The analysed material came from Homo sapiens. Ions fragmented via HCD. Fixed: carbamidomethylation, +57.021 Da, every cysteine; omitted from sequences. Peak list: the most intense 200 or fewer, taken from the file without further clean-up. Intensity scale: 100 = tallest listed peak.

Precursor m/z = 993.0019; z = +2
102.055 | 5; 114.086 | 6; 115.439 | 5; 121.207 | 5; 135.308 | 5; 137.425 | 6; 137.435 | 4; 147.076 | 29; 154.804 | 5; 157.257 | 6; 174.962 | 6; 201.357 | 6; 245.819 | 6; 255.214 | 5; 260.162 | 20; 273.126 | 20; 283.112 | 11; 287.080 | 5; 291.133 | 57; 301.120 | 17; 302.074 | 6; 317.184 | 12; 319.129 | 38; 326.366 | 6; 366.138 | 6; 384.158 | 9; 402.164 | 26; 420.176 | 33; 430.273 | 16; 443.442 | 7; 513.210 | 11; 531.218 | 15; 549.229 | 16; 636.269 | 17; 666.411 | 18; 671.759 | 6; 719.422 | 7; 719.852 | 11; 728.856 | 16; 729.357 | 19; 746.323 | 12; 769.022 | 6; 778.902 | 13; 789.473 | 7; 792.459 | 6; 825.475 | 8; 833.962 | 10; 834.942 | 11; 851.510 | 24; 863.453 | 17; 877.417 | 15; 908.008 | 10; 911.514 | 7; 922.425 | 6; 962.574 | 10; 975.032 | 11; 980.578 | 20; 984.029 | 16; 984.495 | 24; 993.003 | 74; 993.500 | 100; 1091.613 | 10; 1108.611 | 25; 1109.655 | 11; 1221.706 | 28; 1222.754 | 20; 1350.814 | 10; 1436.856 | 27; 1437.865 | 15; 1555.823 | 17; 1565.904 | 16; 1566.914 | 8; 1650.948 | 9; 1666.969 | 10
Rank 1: (+42.01)-EFTESQLQEGKHVIGLQ
Reliability: 0.99
Calculated mass: 1983.9902 Da; Share of listed intensity explained: 52%; Bonds covered: 11 of 16; From protein: Transgelin (TAGLN, Q01995); Stretches of unproven order: E1-F2, S5-Q6, Q8-E9, G10-H12
Identified fragments: y1 = 147.076 | y2 = 260.162 | y3 = 317.184 | y4 = 430.273 | y8 = 851.510 | y10 = 1108.611 | y11 = 1221.706 | b2 = 319.129 | b3 = 420.176 | b4 = 549.229 | b12++ = 728.856 | b2-H2O = 301.120 | b3-H2O = 402.164 | b4-H2O = 531.218 | a2 = 291.133 | precursor-NH3++ = 984.495 | precursor++ = 993.003 | imm(E) = 102.055 | b12++ iso1 = 729.357 | precursor++ iso1 = 993.500